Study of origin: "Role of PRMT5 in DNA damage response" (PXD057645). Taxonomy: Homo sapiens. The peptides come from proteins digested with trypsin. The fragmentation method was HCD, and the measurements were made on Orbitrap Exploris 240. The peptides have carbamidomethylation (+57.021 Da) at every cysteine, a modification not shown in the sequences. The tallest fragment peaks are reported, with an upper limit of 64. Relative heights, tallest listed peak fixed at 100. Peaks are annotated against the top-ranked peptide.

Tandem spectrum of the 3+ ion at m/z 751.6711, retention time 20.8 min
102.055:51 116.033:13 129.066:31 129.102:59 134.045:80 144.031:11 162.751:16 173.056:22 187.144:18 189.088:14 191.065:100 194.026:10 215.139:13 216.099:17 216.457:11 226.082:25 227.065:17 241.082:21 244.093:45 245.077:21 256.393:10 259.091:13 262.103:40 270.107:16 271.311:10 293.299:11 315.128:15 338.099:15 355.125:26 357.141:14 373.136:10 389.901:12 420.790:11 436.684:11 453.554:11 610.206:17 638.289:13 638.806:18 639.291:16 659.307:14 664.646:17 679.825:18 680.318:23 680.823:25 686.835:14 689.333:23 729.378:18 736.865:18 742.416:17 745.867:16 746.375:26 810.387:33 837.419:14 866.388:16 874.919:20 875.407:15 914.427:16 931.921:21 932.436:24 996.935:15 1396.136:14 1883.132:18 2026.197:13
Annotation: 102.055: Imm-E | 116.033: y1-H2O | 134.045: y1 | 173.056: y2-H2O | 191.065: y2 | 244.093: y3-H2O | 262.103: y3 | 315.128: internal NEA | 373.136: y4-H2O | 638.806: b13^2 | 680.318: b14-H2O^2 | 680.823: b14-NH3^2 | 689.333: b14^2 | 736.865: b15-H2O^2 | 745.867: b15^2 | 746.375: b15^2+i | 810.387: b16^2 | 866.388: b17-NH3^2 | 874.919: b17^2 | 931.921: b18^2
Matches:
1. KASKTAEN[Deamidated]ATSGETLEENEAGD (confidence 0.75)